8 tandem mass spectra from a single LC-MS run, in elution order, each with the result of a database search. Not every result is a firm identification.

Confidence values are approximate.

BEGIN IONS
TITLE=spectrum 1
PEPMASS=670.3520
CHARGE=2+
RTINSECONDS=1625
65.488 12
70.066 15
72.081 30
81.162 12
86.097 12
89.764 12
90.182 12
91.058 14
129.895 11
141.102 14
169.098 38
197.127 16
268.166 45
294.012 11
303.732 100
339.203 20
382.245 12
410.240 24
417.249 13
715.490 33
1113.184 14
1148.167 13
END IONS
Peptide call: APVAAAGAAGADGAAAK, probability 90%
Modifications: none | Calculated mass: 1338.6892 Da | Species: Fructobacillus tropaeoli
Peak labels: y5 417.25, b2 169.10, b3 268.17, b4 339.20, b5 410.24, a2 141.10, a5 382.25, int(PV) 197.13, imm. P 70.07, imm. V 72.08

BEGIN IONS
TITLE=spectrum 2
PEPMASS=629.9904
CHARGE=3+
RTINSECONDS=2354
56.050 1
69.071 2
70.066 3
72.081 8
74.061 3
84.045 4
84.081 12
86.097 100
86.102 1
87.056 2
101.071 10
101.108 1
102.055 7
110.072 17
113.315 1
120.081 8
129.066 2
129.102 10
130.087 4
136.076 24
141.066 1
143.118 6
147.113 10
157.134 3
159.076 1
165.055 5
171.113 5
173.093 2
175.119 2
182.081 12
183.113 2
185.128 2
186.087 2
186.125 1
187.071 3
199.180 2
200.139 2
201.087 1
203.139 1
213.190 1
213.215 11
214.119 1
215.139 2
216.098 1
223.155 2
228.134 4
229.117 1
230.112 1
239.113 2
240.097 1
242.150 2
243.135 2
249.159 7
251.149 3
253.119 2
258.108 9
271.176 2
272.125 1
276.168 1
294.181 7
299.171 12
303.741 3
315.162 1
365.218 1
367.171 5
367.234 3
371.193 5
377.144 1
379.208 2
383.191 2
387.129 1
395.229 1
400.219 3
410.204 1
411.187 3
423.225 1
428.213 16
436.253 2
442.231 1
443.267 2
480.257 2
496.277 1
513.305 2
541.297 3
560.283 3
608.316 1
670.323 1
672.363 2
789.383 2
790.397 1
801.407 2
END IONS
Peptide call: KTNVTAGEAGGITQHIGAY, probability 99%
Modifications: none | Calculated mass: 1886.9486 Da | Species: Fructobacillus tropaeoli
Peak labels: y1 182.08, y2 253.12, y4 423.23, y5 560.28, y7 789.38, y9^2 480.26, b4 443.27, b7 672.36, b8 801.41, b6-H2O^2 299.17, b9-NH3^2 428.21, a1 101.11, int(AG) 129.07, int(GI-CO) 143.12, int(GE-CO) 159.08, int(GI) 171.11, int(TA) 173.09, int(AGG) 186.09, int(NV-CO) 186.13, int(GE) 187.07, int(EA) 201.09, int(NV) 214.12, int(IT) 215.14, int(TN) 216.10, int(HI-CO) 223.16, int(GGI) 228.13, int(TQ) 230.11, int(AGE-H2O) 240.10, int(IGA) 242.15, int(HI) 251.15, int(AGE) 258.11, int(TQH) 367.17, int(QHI) 379.21, int(GITQ) 400.22, imm. V 72.08, imm. T 74.06, imm. E-H2O 84.05, imm. K-NH3 84.08, imm. L/I 86.10, imm. N 87.06, imm. Q 101.07, imm. E 102.06, imm. H 110.07, imm. Y 136.08

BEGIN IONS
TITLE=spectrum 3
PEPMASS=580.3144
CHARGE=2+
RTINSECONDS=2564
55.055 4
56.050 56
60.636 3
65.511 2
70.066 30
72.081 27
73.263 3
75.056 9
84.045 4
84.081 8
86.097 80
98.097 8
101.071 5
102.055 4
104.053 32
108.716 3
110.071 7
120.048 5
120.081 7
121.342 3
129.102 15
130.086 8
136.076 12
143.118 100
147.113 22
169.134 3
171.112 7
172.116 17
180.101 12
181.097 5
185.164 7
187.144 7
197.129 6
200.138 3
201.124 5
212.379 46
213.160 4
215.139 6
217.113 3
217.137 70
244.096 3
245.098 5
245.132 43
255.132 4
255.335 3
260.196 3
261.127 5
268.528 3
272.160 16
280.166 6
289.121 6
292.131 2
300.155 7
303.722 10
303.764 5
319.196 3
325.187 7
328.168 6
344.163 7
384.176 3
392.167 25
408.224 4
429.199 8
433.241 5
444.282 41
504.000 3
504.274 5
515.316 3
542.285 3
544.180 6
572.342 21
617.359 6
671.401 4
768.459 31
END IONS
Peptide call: MIM[Oxidation]PVGAPSIK, probability 95%; or M[Oxidation]IMPVGAPSIK, probability 5%
These differ only in where the modification sits.
Modifications: oxidation on M3 | Calculated mass: 1158.6141 Da | Species: Fructobacillus tropaeoli
Peak labels for the leading candidate: y1 147.11, y2 260.20, y4 444.28, y5 515.32, y6 572.34, y7 671.40, y8 768.46, b2 245.13, b3 392.17, y1-H2O 129.10, y1-NH3 130.09, b3-CH4SO 328.17, a2 217.14, int(PV-CO) 169.13, int(PV) 197.13, int(SI) 201.12, int(IM[Oxidation]) 261.13, int(PVGA) 325.19, int(M[Oxidation]PV) 344.16, imm. P 70.07, imm. V 72.08, imm. K-NH3 84.08, imm. L/I 86.10, imm. M 104.05

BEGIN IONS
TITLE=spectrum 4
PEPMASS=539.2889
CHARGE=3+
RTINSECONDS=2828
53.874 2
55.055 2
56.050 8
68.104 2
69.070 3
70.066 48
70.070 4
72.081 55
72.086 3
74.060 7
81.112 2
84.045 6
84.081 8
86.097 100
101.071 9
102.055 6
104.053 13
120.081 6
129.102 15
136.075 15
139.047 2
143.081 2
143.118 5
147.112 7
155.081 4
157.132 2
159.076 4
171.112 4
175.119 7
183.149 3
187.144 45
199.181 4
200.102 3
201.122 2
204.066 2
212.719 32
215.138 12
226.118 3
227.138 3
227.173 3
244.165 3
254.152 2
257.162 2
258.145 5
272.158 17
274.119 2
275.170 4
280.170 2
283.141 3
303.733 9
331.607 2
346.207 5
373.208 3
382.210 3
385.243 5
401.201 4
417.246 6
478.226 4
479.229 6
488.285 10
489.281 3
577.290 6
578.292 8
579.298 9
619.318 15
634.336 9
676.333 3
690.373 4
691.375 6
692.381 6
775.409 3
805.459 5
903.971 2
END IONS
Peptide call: TITGIEPGAGVMAAAQK via the M+1 peak, probability 98%
Modifications: none | Calculated mass: 1613.8447 Da
Peak labels: y1 147.11, y1^2 74.06, y2 275.17, y3 346.21, y4 417.25, y5 488.29, y6 619.32, y8 775.41, b2 215.14, b4 373.21, y1-H2O 129.10, y2-H2O 257.16, y2-NH3 258.15, a2 187.14, int(AA) 143.08, int(GI-CO) 143.12, int(PG) 155.08, int(TG) 159.08, int(GI) 171.11, int(AQ) 200.10, int(PGA) 226.12, int(ITG) 272.16, int(MAA) 274.12, int(PGAG) 283.14, int(PGAGV) 382.21, int(ITGI) 385.24, int(TGIE) 401.20, imm. P 70.07, imm. V 72.08, imm. E-H2O 84.05, imm. K-NH3 84.08, imm. L/I 86.10, imm. Q 101.07, imm. E 102.06, imm. M 104.05

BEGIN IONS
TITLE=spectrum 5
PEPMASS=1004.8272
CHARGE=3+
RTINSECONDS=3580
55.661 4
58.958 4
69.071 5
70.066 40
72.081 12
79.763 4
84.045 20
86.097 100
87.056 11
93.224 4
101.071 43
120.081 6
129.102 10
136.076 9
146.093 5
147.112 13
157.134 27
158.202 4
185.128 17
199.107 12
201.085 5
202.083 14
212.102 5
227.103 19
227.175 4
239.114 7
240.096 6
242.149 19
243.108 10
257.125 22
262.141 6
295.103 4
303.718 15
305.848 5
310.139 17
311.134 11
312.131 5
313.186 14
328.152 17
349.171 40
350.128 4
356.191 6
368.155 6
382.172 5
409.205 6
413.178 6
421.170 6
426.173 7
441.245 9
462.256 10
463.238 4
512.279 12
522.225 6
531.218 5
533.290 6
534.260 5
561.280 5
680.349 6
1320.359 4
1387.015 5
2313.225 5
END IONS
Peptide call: AIQQAGYEAIIQNSNPETVSTDFAISDK via the M+2 peak, probability 80%
Peak labels: y1 147.11, y2 262.14, y3 349.17, y4 462.26, y5 533.29, b2 185.13, b3 313.19, b4 441.25, b5 512.28, y1-H2O 129.10, a2 157.13, int(PE-CO) 199.11, int(EA) 201.09, int(NS) 202.08, int(NP) 212.10, int(PE) 227.10, int(II) 227.18, int(IQ) 242.15, int(QN) 243.11, int(QQ) 257.13, int(PET-H2O) 310.14, int(PET) 328.15, int(IQN) 356.19, int(NSNP) 413.18, int(AGYE) 421.17, imm. P 70.07, imm. V 72.08, imm. E-H2O 84.05, imm. L/I 86.10, imm. N 87.06, imm. Q 101.07, imm. F 120.08, imm. Y 136.08

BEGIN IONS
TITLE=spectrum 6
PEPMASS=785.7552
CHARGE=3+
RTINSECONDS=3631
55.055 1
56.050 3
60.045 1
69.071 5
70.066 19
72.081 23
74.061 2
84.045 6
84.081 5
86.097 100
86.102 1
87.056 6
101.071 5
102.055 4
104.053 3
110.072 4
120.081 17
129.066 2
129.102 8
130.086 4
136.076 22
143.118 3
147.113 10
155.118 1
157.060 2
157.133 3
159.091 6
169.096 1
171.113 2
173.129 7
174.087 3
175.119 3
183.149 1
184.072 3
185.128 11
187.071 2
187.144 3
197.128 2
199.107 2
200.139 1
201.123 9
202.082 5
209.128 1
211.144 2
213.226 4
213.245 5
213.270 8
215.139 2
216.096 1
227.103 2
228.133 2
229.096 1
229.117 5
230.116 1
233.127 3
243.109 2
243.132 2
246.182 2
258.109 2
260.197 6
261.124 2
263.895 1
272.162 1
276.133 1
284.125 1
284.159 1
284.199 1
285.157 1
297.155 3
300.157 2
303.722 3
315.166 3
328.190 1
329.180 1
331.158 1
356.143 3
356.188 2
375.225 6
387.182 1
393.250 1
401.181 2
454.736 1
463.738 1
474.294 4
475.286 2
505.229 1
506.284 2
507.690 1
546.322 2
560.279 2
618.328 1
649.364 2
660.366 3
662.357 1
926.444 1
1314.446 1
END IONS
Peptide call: YPLTHVNTINSIGNGLWVDIK via the M+1 peak, probability 55%
Peak labels: y1 147.11, y1^2 74.06, y2 260.20, y3 375.23, y4 474.29, y5 660.37, b2 261.12, b6^2 356.19, b8^2 463.74, y1-H2O 129.10, y1-NH3 130.09, b2-H2O 243.11, b8-H2O^2 454.74, a2 233.13, int(IG-CO) 143.12, int(IG) 171.11, int(SI-CO) 173.13, int(NS-CO) 174.09, int(PL-CO) 183.15, int(NS-H2O) 184.07, int(LT-CO) 187.14, int(LT-H2O) 197.13, int(IN-CO) 200.14, int(SI) 201.12, int(NS) 202.08, int(PL) 211.14, int(LT) 215.14, int(NT) 216.10, int(IN) 228.13, int(DI) 229.12, int(IGN) 285.16, int(VNT-H2O) 297.16, int(VNT) 315.17, int(NTI) 329.18, int(WVD) 401.18, imm. S 60.05, imm. P 70.07, imm. V 72.08, imm. K-NH3 84.08, imm. L/I 86.10, imm. N 87.06, imm. H 110.07, imm. Y 136.08, imm. W 159.09

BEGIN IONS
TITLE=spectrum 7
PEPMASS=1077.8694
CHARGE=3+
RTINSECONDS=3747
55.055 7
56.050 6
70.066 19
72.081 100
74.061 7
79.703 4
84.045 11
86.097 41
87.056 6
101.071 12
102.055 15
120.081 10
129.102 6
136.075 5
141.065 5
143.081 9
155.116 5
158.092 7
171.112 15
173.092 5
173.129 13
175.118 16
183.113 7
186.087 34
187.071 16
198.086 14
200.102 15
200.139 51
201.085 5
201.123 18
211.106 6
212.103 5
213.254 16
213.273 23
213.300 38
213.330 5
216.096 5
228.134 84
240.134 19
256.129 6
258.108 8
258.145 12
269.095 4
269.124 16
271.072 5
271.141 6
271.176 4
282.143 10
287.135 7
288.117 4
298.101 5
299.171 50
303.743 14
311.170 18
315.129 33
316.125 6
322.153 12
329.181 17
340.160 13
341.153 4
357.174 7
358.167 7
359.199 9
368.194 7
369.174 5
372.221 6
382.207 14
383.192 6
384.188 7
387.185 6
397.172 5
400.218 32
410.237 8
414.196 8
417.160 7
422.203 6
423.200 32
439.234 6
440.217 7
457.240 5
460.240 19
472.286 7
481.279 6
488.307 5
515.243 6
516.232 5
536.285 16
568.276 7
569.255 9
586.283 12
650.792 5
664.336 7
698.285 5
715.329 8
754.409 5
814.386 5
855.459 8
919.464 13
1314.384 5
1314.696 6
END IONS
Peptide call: NLATGEEVEVGEAVGTVAAQSIGEPGTQLTM[Oxidation]R via the M+1 peak, probability 90%
Modifications: oxidation on M31 | Calculated mass: 3229.5773 Da | Species: Fructobacillus tropaeoli
Peak labels: y1 175.12, y2 322.15, y3 423.20, y3^2 212.10, y4 536.29, y5 664.34, y8 919.46, y8^2 460.24, b2 228.13, b3 299.17, b4 400.22, b5 457.24, b6 586.28, b7 715.33, b8 814.39, y1-NH3 158.09, y4-CH4SO 472.29, b2-NH3 211.11, b3-NH3 282.14, b4-H2O 382.21, b4-NH3 383.19, b5-H2O 439.23, b5-NH3 440.22, b6-H2O 568.28, b6-NH3 569.26, a1 87.06, a2 200.14, a3 271.18, a4 372.22, int(AA) 143.08, int(AV) 171.11, int(AT) 173.09, int(TV-CO) 173.13, int(TV-H2O) 183.11, int(GE) 187.07, int(QS-H2O) 198.09, int(AQ) 200.10, int(EA) 201.09, int(TV) 201.12, int(QS) 216.10, int(VGT-H2O) 240.13, int(PGT) 256.13, int(GEA) 258.11, int(VGT) 258.15, int(AQS-H2O) 269.12, int(AAQ) 271.14, int(AQS) 287.14, int(TGE) 288.12, int(QSI-H2O) 311.17, int(QSI) 329.18, int(VGEA) 357.17, int(PGTQ) 384.19, int(SIGE) 387.19, int(TGEE) 417.16, imm. P 70.07, imm. V 72.08, imm. T 74.06, imm. E-H2O 84.05, imm. L/I 86.10, imm. Q 101.07, imm. E 102.06

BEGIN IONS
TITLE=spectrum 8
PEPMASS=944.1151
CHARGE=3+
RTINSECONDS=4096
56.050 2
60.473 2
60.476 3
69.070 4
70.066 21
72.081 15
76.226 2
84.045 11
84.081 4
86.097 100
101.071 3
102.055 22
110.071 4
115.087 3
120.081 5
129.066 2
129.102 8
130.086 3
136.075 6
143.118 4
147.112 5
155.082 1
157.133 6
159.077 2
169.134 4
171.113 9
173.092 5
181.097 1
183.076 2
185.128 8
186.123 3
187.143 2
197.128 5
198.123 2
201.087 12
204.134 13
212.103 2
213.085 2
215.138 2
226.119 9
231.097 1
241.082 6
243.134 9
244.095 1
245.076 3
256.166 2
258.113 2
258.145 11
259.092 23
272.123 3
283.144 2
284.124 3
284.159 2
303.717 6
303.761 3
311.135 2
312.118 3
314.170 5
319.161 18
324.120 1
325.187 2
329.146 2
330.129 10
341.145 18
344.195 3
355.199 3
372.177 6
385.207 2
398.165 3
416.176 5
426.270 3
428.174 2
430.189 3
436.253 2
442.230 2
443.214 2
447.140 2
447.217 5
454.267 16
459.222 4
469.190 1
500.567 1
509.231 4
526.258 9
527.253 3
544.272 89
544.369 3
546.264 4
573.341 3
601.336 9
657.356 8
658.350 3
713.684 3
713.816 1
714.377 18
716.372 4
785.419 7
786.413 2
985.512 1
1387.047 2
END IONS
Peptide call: VASPVFDGASDDEIEEALAEAGLPQDGK, probability 99%
Modifications: none | Calculated mass: 2829.3192 Da | Species: Fructobacillus tropaeoli
Peak labels: y1 147.11, y2 204.13, y3 319.16, y4 447.22, y5 544.27, y6 657.36, y7 714.38, y8 785.42, b2 171.11, b3 258.15, b4 355.20, b5 454.27, b6 601.34, b7 716.37, y1-H2O 129.10, y1-NH3 130.09, y2-H2O 186.12, y4-NH3 430.19, y5-H2O 526.26, y5-NH3 527.25, b5-H2O 436.25, a2 143.12, a5 426.27, a6 573.34, int(GA) 129.07, int(AL-CO) 157.13, int(AS) 159.08, int(PV-CO) 169.13, int(EA-CO) 173.09, int(EA-H2O) 183.08, int(AL) 185.13, int(PV) 197.13, int(PQ-CO) 198.12, int(EA) 201.09, int(EI-CO) 215.14, int(PQ) 226.12, int(EE-CO) 231.10, int(EE-H2O) 241.08, int(EI) 243.13, int(QD) 244.10, int(DE) 245.08, int(ALA) 256.17, int(EE) 259.09, int(AEA) 272.12, int(SPV) 284.16, int(EEA-H2O) 312.12, int(EAL) 314.17, int(AEAG) 329.15, int(EEA) 330.13, int(PQD) 341.15, int(PVF) 344.20, int(EIE) 372.18, int(EALA) 385.21, int(PQDG) 398.17, int(IEEA) 443.21, int(PVFD) 459.22, imm. P 70.07, imm. V 72.08, imm. E-H2O 84.05, imm. K-NH3 84.08, imm. L/I 86.10, imm. Q 101.07, imm. E 102.06, imm. F 120.08

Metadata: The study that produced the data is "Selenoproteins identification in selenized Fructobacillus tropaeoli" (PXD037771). Material from Fructobacillus tropaeoli was analysed. Sample details: strain: CRL 2034; material: cell-free extract; medium: MRSf; time: 24 h growth; extract: size-exclusion chromatography selenium peak fraction, trypsin digest. Digest: trypsin. Which instrument and fragmentation? Q Exactive HF and HCD.